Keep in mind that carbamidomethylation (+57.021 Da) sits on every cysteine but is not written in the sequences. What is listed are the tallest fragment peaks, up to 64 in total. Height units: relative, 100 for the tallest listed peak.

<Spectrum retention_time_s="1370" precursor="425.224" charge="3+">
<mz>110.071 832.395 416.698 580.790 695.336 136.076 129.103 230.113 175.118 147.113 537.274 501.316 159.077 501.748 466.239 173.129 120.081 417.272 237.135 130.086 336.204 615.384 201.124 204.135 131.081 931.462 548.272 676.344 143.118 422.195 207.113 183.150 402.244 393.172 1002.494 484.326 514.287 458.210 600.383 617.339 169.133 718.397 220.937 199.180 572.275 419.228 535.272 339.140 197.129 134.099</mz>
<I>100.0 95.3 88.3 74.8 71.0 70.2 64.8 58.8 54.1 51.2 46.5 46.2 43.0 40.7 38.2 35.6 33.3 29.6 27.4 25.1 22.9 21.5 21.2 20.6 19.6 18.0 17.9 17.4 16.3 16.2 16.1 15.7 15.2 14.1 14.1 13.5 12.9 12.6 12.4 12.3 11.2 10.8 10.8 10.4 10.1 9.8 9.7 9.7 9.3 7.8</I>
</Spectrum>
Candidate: LSAAVHFENTGK, very strong, 99%
Elemental formula: C56H88N16O18
Calculated mass: 1272.6463 Da
Explained intensity: 67%
Bond coverage: 10 of 11
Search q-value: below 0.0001
Protein: Collagenase 3 (Mmp13, P33435)
Residues: 383-394
Precursor neutral mass: 1272.650 Da
Matched peaks: 147.113 y1 +K, 204.135 y2 +G, 419.228 y4 +NT, 548.272 y5 +E, 695.336 y6 +F, 832.395 y7 +H, 416.698 y7++, 931.462 y8 +V, 466.239 y8++, 1002.494 y9 +A, 501.748 y9++, 537.274 y10++ +A, 580.790 y11++ +S, 201.124 b2 +LS, 129.103 y1-H2O, 130.086 y1-NH3, 572.275 y11-NH3++, 173.129 a2, 131.081 int. SA-CO, 159.077 int. SA, 230.113 int. SAA, 237.135 int. VH, 110.071 Imm-H, 120.081 Imm-F

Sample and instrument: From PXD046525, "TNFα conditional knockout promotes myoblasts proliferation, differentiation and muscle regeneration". The sample was prepared from Mus musculus. Sample details: material: primary myoblasts; genotype: floxed control (Tnf flox); time: 2 days differentiation; extract: cytoplasmic protein fraction. Peptides were generated by digestion with trypsin. The measurements used Orbitrap Exploris 480 as the mass spectrometer and HCD for fragmentation.